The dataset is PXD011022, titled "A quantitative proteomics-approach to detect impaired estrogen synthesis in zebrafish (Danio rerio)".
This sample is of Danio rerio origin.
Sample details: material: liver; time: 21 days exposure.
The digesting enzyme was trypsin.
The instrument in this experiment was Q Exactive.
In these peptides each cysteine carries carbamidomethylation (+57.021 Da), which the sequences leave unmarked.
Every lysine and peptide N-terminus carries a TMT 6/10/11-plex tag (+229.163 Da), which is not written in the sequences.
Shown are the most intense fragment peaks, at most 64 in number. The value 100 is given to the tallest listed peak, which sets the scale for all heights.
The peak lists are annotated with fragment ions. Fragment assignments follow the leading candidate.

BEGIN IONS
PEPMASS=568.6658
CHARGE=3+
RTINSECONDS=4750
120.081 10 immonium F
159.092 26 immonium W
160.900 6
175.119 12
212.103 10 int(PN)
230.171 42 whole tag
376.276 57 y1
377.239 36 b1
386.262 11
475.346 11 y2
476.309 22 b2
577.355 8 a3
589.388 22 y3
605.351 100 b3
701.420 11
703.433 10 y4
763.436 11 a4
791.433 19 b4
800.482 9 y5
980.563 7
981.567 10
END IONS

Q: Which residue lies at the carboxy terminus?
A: It is lysine (K).

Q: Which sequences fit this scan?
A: {"FVEWIPNNVK": "99%"}

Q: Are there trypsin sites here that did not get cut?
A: It has none.

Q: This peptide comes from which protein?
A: Tubulin beta chain (tubb2b, A0A8M1N7Z8), residues 368 to 377 (other genes whose proteins hold it: 8).